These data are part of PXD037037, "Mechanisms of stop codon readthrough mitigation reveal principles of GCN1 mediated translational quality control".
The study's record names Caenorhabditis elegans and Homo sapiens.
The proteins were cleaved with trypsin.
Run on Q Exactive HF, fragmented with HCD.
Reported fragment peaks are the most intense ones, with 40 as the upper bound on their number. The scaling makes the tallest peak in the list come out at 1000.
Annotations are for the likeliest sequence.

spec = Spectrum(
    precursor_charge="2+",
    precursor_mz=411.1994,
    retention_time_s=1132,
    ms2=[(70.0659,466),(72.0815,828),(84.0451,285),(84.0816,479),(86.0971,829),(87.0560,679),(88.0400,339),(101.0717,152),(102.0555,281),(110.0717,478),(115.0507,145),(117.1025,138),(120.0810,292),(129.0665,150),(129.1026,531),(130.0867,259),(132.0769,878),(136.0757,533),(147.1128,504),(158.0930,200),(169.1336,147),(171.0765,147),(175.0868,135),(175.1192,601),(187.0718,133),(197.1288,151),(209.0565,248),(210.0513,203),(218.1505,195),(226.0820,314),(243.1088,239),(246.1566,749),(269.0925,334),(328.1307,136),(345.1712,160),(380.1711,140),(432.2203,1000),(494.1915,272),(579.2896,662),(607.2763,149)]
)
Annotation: 432.2203 -> y4, 246.1566 -> y2, 87.0560 -> a1, 579.2896 -> y5, 175.1192 -> y1, 226.0820 -> b2-17, 120.0810 -> imm F, 84.0451 -> imm E-18, 102.0555 -> imm E, 243.1088 -> b2, 158.0930 -> y1-17, 345.1712 -> y6-18^2, 101.0717 -> imm Q
Best hit: NQFGEAR [0.95]
Mass error: +1.8 ppm
Intensity explained: 39%
Backbone bonds with an ion: 4 of 6
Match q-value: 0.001
Protein match: Zwei Ig domain protein zig-4 (zig-4, G5ECB1)
Position in protein: 233-239
Protein's organism: Caenorhabditis elegans
Order taken from the database: N1-Q2, G4-E5